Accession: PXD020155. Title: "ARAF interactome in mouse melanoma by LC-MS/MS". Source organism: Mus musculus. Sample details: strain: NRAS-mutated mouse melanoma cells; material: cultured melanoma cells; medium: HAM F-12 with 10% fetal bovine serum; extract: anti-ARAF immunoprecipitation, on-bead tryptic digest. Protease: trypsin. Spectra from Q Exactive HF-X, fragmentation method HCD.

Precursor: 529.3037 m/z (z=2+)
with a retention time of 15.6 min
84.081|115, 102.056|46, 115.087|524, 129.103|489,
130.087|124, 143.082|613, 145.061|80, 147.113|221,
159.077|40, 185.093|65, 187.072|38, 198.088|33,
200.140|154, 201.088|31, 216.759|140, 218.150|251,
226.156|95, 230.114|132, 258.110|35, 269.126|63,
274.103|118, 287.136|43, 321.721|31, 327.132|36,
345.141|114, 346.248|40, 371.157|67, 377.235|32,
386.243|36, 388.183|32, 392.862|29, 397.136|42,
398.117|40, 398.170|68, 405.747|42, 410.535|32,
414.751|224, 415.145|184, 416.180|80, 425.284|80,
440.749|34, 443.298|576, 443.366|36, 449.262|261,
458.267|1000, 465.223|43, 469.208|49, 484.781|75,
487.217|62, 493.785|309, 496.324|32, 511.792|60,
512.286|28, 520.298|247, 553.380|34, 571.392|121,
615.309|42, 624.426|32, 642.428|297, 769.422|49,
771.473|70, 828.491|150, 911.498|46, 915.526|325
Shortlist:
#1 AASGEAKPKAK (very strong, 99%)
Molecular formula: C45H80N14O15 | Theoretical neutral mass: 1056.5928 Da | Mass error: +0.1 ppm | Matched intensity: 88% | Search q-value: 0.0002
Peak labels: 458.267 [y9^2]; 143.082 [b2]; 443.298 [y4]; 115.087 [a2]; 129.103 [y1-H2O]; 915.526 [y9]; 493.785 [y10^2]; 642.428 [y6]; 449.262 [y9-H2O^2]; 218.150 [y2]; 520.298 [prec-H2O^2]; 414.751 [y8^2]; 147.113 [y1]; 200.140 [y2-H2O]; 828.491 [y8]; 230.114 [b3]; 130.087 [y1-NH3]; 571.392 [y5]; 274.103 [internal SGE]; 84.081 [imm. K-NH3]; 345.141 [internal ASGE]; 226.156 [internal KP]; 425.284 [y4-H2O]; 416.180 [b5]; 145.061 [internal SG]; 484.781 [y10-H2O^2]; 771.473 [y7]; 398.170 [b5-H2O]; 269.126 [b4-H2O]; 487.217 [b6]; 469.208 [b6-H2O]; 911.498 [b10]; 102.056 [imm. E]; 287.136 [b4]; 405.747 [y8-H2O^2]; 615.309 [b7]; 346.248 [y3]; 159.077 [internal AS]; 187.072 [internal GE]; 386.243 [y7^2]; 258.110 [internal GEA]; 377.235 [y7-H2O^2]; 388.183 [a5]; 201.088 [internal EA]; 321.721 [y6^2]